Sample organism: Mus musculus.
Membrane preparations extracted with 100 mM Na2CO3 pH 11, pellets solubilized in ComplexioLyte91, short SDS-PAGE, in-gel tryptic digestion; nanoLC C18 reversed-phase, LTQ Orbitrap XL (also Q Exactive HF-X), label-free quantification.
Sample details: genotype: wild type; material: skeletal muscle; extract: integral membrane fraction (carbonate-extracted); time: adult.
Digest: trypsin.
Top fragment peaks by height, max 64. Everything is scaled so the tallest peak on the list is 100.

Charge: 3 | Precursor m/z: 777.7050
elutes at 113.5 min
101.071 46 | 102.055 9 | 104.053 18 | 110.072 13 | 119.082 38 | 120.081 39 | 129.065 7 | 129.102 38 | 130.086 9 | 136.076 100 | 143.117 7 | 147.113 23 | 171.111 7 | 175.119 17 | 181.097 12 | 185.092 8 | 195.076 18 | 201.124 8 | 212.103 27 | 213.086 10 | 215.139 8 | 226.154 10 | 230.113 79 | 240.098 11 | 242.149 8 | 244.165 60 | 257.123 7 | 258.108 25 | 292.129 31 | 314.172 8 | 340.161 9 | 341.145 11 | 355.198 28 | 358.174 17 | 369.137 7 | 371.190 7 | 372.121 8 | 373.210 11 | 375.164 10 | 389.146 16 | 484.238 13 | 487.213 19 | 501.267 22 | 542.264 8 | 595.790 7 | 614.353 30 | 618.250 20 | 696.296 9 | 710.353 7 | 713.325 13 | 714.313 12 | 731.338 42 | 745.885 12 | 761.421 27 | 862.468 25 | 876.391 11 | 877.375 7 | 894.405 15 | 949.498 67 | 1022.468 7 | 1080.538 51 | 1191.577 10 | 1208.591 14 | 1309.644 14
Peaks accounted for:
immonium Q 101.071
immonium E 102.055
immonium M 104.053
immonium F 120.081
y1-H2O 129.102
y1-NH3 130.086
immonium Y 136.076
y1 147.113
b2-H2O 212.103
b2-NH3 213.086
y2-H2O 226.154
b2 230.113
internal QE-H2O 240.098
internal IQ 242.149
y2 244.165
internal QQ 257.123
internal QE 258.108
internal YQ 292.129
b3-H2O 340.161
b3-NH3 341.145
y3-H2O 355.198
b3 358.174
internal IQE 371.190
y3 373.210
internal QEM 389.146
y4-NH3 484.238
b4 487.213
y4 501.267
y10-H2O²⁺ 595.790
y5 614.353
b5 618.250
y12-H2O²⁺ 710.353
b6-H2O 713.325
b6-NH3 714.313
b6 731.338
y6 761.421
y7 862.468
b7-H2O 876.391
b7-NH3 877.375
b7 894.405
y8 949.498
b8 1022.468
y9 1080.538
y10-NH3 1191.577
y10 1208.591
y11 1309.644
Ranked matches:
1) TQQEMLYQTQMSTFIQEPK, almost certain, 99%
Mods: none; Elemental formula: C101H159N25O34S2; Precursor mass error: +0.4 ppm; Bonds covered: 17 of 18; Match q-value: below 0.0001; Source protein: Titin (Ttn, A2ASS6); Species: Mus musculus; Observed mass: 2330.093 Da; Stretches of unproven order: T1-Q2